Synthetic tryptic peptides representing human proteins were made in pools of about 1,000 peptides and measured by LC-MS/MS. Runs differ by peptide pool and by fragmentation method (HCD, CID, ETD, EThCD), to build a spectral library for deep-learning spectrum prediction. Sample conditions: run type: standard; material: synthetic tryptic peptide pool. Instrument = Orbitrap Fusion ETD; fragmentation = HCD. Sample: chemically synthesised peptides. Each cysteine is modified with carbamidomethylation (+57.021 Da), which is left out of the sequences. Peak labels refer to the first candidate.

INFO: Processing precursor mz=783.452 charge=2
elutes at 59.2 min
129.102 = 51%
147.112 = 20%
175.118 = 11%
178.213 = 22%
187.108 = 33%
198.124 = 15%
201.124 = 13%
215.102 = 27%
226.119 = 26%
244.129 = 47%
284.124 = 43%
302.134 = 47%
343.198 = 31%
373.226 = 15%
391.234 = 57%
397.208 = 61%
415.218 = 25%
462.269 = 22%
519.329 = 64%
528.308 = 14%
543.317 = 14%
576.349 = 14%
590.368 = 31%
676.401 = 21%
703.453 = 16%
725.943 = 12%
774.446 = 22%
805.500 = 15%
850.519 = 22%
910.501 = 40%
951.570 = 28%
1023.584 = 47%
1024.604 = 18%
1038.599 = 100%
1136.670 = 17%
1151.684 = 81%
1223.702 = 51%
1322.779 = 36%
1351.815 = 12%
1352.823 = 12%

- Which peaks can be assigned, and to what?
  147.112 → y1
391.234 → y3
462.269 → y4
910.501 → y8
1023.584 → y9
1136.670 → y10
1223.702 → y11
1322.779 → y12
725.943 → y13(2+)
244.129 → b2
343.198 → b3
543.317 → b5
129.102 → y1-18
373.226 → y3-18
226.119 → b2-18
774.446 → prec-18(2+)
1024.604 → y9+i

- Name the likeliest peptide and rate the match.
  - DKVSILSTFLAPFK 99%